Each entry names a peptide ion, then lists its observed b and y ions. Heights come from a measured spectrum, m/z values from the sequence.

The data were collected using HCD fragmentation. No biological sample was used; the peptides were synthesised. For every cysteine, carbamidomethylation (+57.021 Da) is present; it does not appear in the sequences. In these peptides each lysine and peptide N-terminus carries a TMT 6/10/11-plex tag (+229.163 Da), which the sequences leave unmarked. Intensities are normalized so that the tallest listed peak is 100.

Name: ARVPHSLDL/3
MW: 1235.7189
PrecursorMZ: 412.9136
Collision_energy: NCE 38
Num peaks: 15
132.10 39 y1+
229.16 18 b2++
247.13 15 y2+
278.69 6 b3++
301.21 3 b1+
327.22 22 b4++
395.75 100 b5++
439.26 82 b6++
457.31 9 b2+
495.81 14 b7++
553.32 44 b8++
556.38 4 b3+
653.43 5 b4+
790.49 2 b5+
877.52 2 b6+

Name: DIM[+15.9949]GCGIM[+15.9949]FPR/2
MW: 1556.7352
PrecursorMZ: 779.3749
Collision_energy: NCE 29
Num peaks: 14
175.12 45 y1+
272.17 29 y2+
345.20 100 b1+
419.24 13 y3+
458.28 36 b2+
566.28 4 y4+
605.32 9 b3+
736.38 7 y6+
879.39 13 b6+
953.43 11 y8+
992.47 8 b7+
1213.55 6 y10+
1286.58 5 b9+
1383.63 5 b10+

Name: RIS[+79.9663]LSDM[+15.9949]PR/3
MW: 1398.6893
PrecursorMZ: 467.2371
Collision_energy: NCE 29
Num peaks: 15
175.12 39 y1+
193.64 34 b1++
250.18 14 b2++
272.17 27 y2+
311.14 5 y5++
333.68 44 b3++
386.27 7 b1+
390.22 7 b4++
419.21 35 y3+
433.74 25 b5++
491.25 100 b6++
534.23 36 y4+
564.77 24 b7++
621.27 52 y5+
734.35 29 y6+

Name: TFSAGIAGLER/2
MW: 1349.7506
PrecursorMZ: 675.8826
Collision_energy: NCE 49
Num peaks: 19
175.12 88 y1+
304.16 9 y2+
331.22 41 b1+
417.25 4 y3+
474.27 10 y4+
478.29 19 b2+
545.30 12 y5+
565.32 33 b3+
636.36 29 b4+
658.39 3 y6+
693.38 100 b5+
715.41 7 y7+
786.45 9 y8+
806.46 23 b6+
873.48 9 y9+
877.50 9 b7+
934.52 11 b8+
1020.55 9 y10+
1176.65 4 b10+

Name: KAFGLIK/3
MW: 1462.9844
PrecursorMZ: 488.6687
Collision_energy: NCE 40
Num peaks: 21
245.18 1 y2++
294.22 23 b1++
329.74 28 b2++
330.24 7 y4++
376.28 80 y1+
403.27 24 b3++
403.77 8 y5++
431.78 55 b4++
488.32 66 b5++
489.36 100 y2+
544.87 14 b6++
587.43 11 b1+
602.44 12 y3+
658.47 8 b2+
659.47 37 y4+
805.53 7 b3+
806.53 24 y5+
862.56 17 b4+
877.57 29 y6+
975.64 19 b5+
1088.72 5 b6+

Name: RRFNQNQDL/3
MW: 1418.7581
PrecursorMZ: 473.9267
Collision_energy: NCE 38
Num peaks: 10
132.10 35 y1+
247.13 16 y2+
271.69 3 b2++
345.22 5 b3++
386.27 3 b1+
402.25 26 b4++
466.27 24 b5++
523.30 100 b6++
587.33 35 b7++
644.84 49 b8++

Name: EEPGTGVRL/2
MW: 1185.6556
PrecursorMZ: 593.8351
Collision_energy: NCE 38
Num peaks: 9
359.21 44 b1+
488.26 89 b2+
528.29 44 b8++
642.33 11 b4+
699.41 100 y7+
743.38 22 b5+
800.40 67 b6+
828.46 33 y8+
899.47 22 b7+

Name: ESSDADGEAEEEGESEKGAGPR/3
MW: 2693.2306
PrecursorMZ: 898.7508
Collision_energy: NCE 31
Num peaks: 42
175.12 2 y1+
272.17 3 y2+
329.19 4 y3+
359.21 12 b1+
400.23 3 y4+
407.76 20 y6++
446.24 4 b2+
457.25 6 y5+
472.28 2 y7++
515.80 25 y8++
533.28 2 b3+
580.32 2 y9++
608.83 29 y10++
648.30 37 b4+
673.35 19 y11++
719.34 7 b5+
737.87 19 y12++
802.39 6 y13++
814.51 3 y6+
834.37 58 b6+
837.91 22 y14++
891.39 7 b7+
902.43 2 y15++
930.94 100 y16++
988.46 5 y17++
1020.43 19 b8+
1023.97 45 y18++
1030.58 5 y8+
1081.49 2 y19++
1091.47 9 b9+
1119.50 9 b17++
1125.00 6 y20++
1148.01 5 b18++
1168.52 20 y21++
1183.53 12 b19++
1212.04 7 b20++
1216.65 7 y10+
1220.51 11 b10+
1260.57 14 b21++
1345.69 4 y11+
1349.55 7 b11+
1478.60 7 b12+

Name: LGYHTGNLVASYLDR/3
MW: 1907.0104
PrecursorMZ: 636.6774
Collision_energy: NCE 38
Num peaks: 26
175.12 47 y1+
290.15 3 y2+
343.25 7 b1+
350.70 38 b4++
400.28 22 b2+
401.23 28 b5++
403.23 4 y3+
429.74 20 b6++
486.76 100 b7++
525.78 1 y9++
543.30 30 b8++
563.34 87 b3+
566.29 7 y4+
592.83 4 b9++
628.35 2 b10++
653.33 22 y5+
700.40 17 b4+
724.36 64 y6+
801.45 2 b5+
823.43 39 y7+
858.47 2 b6+
936.51 10 y8+
972.51 4 b7+
1050.56 8 y9+
1107.58 14 y10+
1208.63 7 y11+

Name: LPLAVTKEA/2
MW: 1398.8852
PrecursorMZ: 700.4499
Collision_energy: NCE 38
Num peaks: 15
343.25 100 b1+
440.31 3 b2+
529.33 3 y8++
553.39 4 b3+
576.36 6 y3+
591.40 3 b7++
624.43 6 b4+
655.93 4 b8++
677.40 13 y4+
723.50 4 b5+
776.47 7 y5+
824.54 1 b6+
847.51 7 y6+
960.59 3 y7+
1057.65 39 y8+

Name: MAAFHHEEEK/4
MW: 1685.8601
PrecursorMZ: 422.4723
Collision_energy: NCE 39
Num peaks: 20
308.83 3 b6+++
351.84 1 b7+++
361.21 57 b1+
376.28 87 y1+
394.21 7 b5++
394.86 2 b8+++
432.25 100 b2+
450.73 25 y5++
462.74 12 b6++
503.28 67 b3+
505.32 36 y2+
519.26 8 y6++
527.26 12 b7++
591.78 3 b8++
592.80 1 y7++
634.36 19 y3+
650.35 38 b4+
763.40 20 y4+
787.41 31 b5+
900.46 9 y5+

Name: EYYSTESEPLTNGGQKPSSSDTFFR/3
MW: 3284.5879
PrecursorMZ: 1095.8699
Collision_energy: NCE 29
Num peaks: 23
175.12 29 y1+
359.21 57 b1+
522.28 43 b2+
570.30 100 y4+
685.34 43 b3+
772.37 29 b4+
793.41 14 y12++
821.92 29 y13++
873.42 14 b5+
878.94 14 y14++
929.47 29 y15++
1002.46 43 b6+
1034.54 100 y17++
1043.48 100 y9+
1089.49 29 b7+
1122.07 57 b16++
1142.57 14 y19++
1218.54 86 b8+
1301.14 29 b20++
1358.65 29 b21++
1400.74 14 y10+
1464.20 14 y24++
1556.25 29 b24++

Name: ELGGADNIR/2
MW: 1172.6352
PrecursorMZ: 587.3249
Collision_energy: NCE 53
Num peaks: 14
175.12 100 y1+
288.20 14 y2+
359.21 72 b1+
402.25 32 y3+
472.30 15 b2+
517.27 1 y4+
529.32 17 b3+
586.34 28 b4+
645.33 1 y6+
657.38 7 b5+
702.35 2 y7+
772.40 13 b6+
815.44 2 y8+
886.45 2 b7+

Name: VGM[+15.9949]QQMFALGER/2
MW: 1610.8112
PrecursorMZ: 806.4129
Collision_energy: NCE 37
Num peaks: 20
175.12 100 y1+
304.16 6 y2+
329.24 65 b1+
361.18 16 y3+
386.26 29 b2+
474.27 10 y4+
533.30 6 b3+
545.30 16 y5+
661.35 5 b4+
692.37 19 y6+
789.41 14 b5+
823.41 16 y7+
920.45 13 b6+
951.47 15 y8+
1067.52 6 b7+
1079.53 23 y9+
1138.56 8 b8+
1283.59 6 y11+
1308.66 4 b10+
1437.71 6 b11+